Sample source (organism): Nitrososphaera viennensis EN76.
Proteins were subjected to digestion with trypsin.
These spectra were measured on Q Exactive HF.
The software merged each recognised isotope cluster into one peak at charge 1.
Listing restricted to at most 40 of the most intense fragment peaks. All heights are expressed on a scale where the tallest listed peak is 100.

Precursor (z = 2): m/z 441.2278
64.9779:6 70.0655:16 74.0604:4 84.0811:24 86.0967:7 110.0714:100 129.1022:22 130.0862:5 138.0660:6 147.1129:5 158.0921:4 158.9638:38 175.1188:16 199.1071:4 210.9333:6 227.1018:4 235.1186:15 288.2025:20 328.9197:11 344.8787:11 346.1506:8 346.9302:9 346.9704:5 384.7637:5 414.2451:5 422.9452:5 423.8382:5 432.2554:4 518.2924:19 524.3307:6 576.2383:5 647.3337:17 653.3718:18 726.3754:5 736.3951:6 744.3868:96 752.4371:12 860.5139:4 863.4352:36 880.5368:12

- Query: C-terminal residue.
  Arginine, R.

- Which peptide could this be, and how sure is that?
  {"HPETEIR": 0.99}

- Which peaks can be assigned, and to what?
  175.12: y1; 288.20: y2; 518.29: y4; 647.33: y5; 744.39: y6; 235.12: b2; 158.09: y1-NH3; 726.38: y6-H2O; 346.15: b3-H2O; 576.24: b5-H2O; 199.11: internal PE-CO; 227.10: internal PE; 70.07: imm P; 74.06: imm T; 86.10: imm L/I; 110.07: imm H

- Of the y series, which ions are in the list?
  y1, y2, y4, y5 and y6.

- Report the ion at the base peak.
  The signal at m/z 110.0714 corresponds to imm H, namely the immonium ion of histidine.